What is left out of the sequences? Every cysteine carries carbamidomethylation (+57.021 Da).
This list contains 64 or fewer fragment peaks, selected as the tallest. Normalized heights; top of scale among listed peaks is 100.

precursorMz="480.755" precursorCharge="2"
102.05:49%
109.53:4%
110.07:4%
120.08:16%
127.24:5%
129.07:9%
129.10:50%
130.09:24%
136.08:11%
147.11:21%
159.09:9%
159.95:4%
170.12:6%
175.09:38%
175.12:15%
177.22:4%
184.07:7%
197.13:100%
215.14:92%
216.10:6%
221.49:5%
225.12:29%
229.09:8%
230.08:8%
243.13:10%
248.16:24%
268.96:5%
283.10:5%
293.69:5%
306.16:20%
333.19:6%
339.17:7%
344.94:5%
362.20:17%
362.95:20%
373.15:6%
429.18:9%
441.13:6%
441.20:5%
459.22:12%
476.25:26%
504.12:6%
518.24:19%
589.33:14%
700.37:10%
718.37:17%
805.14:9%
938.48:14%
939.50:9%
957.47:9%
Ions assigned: y1 +K (147.11), y2 +T (248.16), y3 +N (362.20), y4 +N (476.25), y5 +L (589.33), y6 +E (718.37), b2 +EL (243.13), y1-H2O (129.10), y1-NH3 (130.09), y4-NH3 (459.22), y6-H2O (700.37), b2-H2O (225.12), a1 (102.05), a2 (215.14), internal NT (216.10), internal NN (229.09)
Best candidate: ELELNNTK - 99%
Modifications: none | Formula: C40H69N11O16 | Theoretical neutral mass: 959.4924 Da | Bonds covered: 6 of 7 | Observed mass: 959.495 Da

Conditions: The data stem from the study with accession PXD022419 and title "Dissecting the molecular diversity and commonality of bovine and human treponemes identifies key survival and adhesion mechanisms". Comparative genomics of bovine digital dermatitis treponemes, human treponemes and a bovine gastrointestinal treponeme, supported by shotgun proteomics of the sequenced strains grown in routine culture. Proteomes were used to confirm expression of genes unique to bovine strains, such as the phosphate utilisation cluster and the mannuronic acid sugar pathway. The digestion used trypsin. What were the spectra measured on? Q Exactive.